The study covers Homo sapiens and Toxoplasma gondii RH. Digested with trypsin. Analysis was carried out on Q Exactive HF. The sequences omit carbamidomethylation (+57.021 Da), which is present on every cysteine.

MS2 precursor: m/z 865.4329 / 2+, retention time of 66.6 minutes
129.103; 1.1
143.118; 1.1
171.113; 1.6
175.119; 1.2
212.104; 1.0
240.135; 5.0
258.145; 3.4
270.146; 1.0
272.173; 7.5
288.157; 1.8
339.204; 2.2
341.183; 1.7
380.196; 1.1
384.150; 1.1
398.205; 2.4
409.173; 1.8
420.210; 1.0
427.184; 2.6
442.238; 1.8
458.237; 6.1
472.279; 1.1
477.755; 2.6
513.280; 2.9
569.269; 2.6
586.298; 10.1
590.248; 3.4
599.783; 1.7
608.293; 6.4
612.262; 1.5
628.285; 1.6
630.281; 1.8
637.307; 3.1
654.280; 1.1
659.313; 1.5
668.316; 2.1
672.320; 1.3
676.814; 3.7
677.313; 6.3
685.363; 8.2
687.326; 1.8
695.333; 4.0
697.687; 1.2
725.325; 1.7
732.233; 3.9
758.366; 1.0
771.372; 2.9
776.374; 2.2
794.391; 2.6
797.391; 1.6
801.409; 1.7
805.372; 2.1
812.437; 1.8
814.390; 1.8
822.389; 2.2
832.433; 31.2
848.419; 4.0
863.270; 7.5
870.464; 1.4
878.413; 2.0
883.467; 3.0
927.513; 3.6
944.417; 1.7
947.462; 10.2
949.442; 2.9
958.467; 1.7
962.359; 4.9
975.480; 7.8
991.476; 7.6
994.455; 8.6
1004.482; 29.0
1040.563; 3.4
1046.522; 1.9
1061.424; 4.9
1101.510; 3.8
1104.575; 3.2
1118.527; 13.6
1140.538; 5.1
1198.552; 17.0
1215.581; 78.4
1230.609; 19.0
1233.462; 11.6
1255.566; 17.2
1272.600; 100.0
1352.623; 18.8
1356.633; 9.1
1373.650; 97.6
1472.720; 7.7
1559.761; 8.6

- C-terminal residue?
  Arginine, i.e. R.

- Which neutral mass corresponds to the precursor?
  1728.851 Da. Working: subtract the proton mass 1.00728 from the m/z, then multiply by 2.

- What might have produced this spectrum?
  AVSVTGPNGDFVQGEPR
Match probability: 99%
Could also be: nothing close

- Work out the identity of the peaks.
  143.118 [a2]; 171.113 [b2]; 175.119 [y1]; 212.104 [int. PN]; 240.135 [b3-H2O]; 258.145 [b3]; 270.146 [int. SVT-H2O]; 272.173 [y2]; 288.157 [int. SVT]; 339.204 [b4-H2O]; 384.150 [int. PNGD]; 458.237 [y4]; 569.269 [y5-NH3]; 586.298 [y5]; 599.783 [y11-NH3^2+]; 608.293 [y11^2+]; 628.285 [y12-NH3^2+]; 685.363 [y6]; 687.326 [y13^2+]; 771.372 [y15-H2O^2+]; 832.433 [y7]; 947.462 [y8]; 1004.482 [y9]; 1118.527 [y10]; 1198.552 [y11-NH3]; 1215.581 [y11]; 1255.566 [y12-NH3]; 1356.633 [y13-NH3]; 1373.650 [y13]; 1472.720 [y14]; 1559.761 [y15]

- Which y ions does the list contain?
  y1, y2, y4, y5, y6, y7, y8, y9, y10, y11, y13, y14 and y15.

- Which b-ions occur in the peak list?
  b2 and b3.

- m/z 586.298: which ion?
  You are looking at y5 at m/z 586.298, which corresponds to the last 5 residues (QGEPR), charge 1+.

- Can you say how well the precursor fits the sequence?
  Theory gives m/z 865.4288; the error is then +4.7 ppm.